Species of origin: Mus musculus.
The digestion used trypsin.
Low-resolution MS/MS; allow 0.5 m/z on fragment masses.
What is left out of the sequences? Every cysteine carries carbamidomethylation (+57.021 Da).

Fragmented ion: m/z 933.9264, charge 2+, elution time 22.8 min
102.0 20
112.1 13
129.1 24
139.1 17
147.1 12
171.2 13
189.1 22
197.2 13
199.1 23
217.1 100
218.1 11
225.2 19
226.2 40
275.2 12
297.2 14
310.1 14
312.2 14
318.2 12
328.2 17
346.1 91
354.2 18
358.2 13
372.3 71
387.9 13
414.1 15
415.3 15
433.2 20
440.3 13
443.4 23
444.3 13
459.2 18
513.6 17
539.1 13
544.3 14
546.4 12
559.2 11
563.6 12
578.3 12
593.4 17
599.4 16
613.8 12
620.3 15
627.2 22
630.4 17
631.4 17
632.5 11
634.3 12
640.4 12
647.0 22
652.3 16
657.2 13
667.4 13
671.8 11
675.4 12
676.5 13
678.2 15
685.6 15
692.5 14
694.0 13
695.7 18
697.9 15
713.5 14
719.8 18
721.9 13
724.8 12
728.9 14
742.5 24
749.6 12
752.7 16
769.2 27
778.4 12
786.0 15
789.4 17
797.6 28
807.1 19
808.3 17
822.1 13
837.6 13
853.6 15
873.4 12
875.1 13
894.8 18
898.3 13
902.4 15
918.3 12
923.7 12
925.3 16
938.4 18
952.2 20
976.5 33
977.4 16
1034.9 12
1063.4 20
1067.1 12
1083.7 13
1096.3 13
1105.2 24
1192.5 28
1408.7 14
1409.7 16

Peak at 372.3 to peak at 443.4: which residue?
Difference 71.1, in line with alanine (A) (residue mass 71.0).

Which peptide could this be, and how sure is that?
SEEISESESEETSAPKK
P(correct): 0.99

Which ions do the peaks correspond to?
147.1 (y1) | 189.1 (a2) | 199.1 (b2-H2O) | 217.1 (b2) | 275.2 (y2) | 318.2 (a3) | 328.2 (b3-H2O) | 346.1 (b3) | 372.3 (y3) | 443.4 (y4) | 459.2 (b4) | 546.4 (b5) | 631.4 (y6) | 657.2 (b6-H2O) | 675.4 (b6) | 742.5 (y7-H2O) | 873.4 (b8-H2O) | 976.5 (y9) | 977.4 (y9 13C) | 1192.5 (y11) | 1408.7 (y13)